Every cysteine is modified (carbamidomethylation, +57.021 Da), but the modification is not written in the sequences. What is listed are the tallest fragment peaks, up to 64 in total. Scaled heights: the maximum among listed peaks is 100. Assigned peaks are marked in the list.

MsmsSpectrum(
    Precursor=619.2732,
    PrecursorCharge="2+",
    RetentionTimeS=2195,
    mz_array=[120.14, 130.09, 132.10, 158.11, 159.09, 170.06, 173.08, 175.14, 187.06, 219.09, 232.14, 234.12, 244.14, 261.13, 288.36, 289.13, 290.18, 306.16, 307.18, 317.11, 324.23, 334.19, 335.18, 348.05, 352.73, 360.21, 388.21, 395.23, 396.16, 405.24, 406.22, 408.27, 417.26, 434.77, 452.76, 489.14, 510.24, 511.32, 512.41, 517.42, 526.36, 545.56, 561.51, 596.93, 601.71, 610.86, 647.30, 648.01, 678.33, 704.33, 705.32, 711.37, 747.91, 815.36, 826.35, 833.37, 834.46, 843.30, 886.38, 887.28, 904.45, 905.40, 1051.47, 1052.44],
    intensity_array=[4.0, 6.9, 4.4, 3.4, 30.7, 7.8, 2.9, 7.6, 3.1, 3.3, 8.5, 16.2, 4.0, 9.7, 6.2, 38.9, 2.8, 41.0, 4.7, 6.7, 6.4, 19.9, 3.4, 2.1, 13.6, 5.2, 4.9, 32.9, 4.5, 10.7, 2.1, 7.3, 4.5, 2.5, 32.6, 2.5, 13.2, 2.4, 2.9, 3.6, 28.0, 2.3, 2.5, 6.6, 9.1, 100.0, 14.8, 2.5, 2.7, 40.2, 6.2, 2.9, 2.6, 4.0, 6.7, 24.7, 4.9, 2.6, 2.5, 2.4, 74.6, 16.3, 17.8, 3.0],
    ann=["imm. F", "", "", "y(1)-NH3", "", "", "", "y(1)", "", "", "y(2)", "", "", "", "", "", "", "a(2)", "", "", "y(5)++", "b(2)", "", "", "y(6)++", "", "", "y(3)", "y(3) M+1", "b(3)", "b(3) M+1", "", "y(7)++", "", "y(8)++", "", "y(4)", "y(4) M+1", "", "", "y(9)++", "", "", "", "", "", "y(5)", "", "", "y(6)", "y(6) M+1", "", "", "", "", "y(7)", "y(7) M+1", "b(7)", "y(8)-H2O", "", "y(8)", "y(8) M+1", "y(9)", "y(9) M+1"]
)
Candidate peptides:
  WFAEGHDYGR 0.99
Formula: C57H72N16O16
Theoretical neutral mass: 1236.5312 Da
Precursor mass error: +0.5 ppm
Intensity explained: 58%
Backbone bonds with an ion: 9 of 9
Observed mass: 1236.532 Da
Residues whose order the peaks leave open: none

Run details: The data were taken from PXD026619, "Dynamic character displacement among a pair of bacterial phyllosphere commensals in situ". The study's record names Rhizobium sp. Leaf68 and Sphingomonas sp. Leaf257. Digestion of the proteins employed trypsin. Instrument: Orbitrap Fusion (fragmentation by HCD). Fragments were measured at unit resolution, so match them within 0.5 m/z.